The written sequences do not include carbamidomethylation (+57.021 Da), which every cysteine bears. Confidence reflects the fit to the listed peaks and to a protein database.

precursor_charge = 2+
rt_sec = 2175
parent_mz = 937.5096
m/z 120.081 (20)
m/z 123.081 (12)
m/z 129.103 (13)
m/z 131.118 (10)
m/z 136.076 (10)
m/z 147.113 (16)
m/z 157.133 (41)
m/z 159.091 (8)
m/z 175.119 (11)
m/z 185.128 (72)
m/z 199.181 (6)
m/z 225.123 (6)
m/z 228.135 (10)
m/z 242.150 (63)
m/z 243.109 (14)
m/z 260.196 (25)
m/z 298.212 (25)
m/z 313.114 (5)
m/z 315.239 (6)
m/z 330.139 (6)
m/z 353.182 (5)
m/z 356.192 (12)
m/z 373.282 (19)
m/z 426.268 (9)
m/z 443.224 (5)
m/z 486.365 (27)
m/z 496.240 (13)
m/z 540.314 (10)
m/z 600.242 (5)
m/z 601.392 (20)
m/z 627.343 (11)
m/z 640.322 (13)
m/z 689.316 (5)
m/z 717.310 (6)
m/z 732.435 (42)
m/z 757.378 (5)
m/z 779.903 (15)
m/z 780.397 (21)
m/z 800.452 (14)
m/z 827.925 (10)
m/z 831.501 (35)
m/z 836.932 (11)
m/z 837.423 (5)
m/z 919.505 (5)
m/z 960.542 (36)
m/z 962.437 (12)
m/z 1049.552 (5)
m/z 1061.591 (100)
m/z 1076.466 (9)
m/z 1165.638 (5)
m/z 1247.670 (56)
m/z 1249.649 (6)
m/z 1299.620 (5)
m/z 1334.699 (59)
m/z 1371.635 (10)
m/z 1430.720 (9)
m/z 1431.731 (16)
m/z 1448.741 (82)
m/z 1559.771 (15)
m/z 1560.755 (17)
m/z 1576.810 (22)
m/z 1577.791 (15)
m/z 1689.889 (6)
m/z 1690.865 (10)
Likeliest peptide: AILQNSWTEVMDLILK
Estimated probability: 99%
Error: +1.5 ppm
Source protein: Pseudouridylate synthase 7 homolog (PUS7, Q96PZ0)
Organism: Homo sapiens
Labelled peaks:
- 129.103: y1-H2O
- 147.113: y1
- 157.133: a2
- 159.091: immonium W
- 185.128: b2
- 242.150: internal-LQ
- 243.109: internal-QN
- 260.196: y2
- 298.212: b3
- 330.139: internal-QNS
- 356.192: internal-LQN
- 373.282: y3
- 426.268: b4
- 443.224: internal-LQNS
- 486.365: y4
- 540.314: b5
- 601.392: y5
- 627.343: b6
- 732.435: y6
- 779.903: y13-H2O(2+)
- 780.397: y13-NH3(2+)
- 831.501: y7
- 836.932: y14-NH3(2+)
- 960.542: y8
- 1061.591: y9
- 1247.670: y10
- 1334.699: y11
- 1371.635: b12-NH3
- 1431.731: y12-NH3
- 1448.741: y12
- 1559.771: y13-NH3
- 1576.810: y13
- 1689.889: y14

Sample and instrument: This sample is of Homo sapiens origin. Sample conditions: run type: fraction series; strain: HEK293; material: cells; fraction: 06. For digestion, trypsin was used. Fragmentation technique: HCD.